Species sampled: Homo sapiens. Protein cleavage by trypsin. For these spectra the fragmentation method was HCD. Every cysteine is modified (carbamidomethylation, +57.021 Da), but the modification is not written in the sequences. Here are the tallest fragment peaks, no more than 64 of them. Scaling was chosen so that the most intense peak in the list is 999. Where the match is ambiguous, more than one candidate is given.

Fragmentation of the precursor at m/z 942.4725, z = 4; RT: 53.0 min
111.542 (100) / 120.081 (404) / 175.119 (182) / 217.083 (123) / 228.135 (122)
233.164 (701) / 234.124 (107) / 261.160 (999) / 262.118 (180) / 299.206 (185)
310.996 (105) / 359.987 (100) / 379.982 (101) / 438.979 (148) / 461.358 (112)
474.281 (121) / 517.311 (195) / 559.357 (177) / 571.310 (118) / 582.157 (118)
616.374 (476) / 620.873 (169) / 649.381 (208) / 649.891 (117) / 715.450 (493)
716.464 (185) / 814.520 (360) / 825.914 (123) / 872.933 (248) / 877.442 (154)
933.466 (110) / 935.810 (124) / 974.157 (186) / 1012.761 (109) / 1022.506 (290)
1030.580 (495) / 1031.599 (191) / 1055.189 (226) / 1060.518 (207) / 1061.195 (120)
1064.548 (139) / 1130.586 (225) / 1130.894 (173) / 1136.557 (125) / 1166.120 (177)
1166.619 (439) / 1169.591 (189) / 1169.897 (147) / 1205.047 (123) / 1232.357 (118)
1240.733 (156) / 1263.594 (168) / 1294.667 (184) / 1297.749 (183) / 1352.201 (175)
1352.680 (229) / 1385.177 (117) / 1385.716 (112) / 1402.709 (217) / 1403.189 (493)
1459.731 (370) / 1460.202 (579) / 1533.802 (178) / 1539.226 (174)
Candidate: LFVGGLNFNTDEQALEDHFSSFGPISEVVVVKDR via the M+1 peak
Match confidence: moderate
Alternatives: -
Neutral mass: 3765.861 Da (M+1 peak)
Annotation: imm(F) 120.081, y1 175.119, internal TD 217.083, internal LN 228.135, a2 233.164, internal NF-CO 234.124, b2 261.160, internal NF 262.118, b5 474.281, y4 517.311, y5 616.374, y11++ 620.873, y12++ 649.381, y6 715.450, y7 814.520, y27+++ 1022.506, y9 1030.580, y28+++ 1060.518, y20++ 1130.586, y21++ 1166.120, y21++ isotope 1166.619, y11 1240.733, b23++ 1263.594, y23++ 1294.667, y12 1297.749, y25++ 1402.709, b26-H2O++ 1403.189, y26++ 1459.731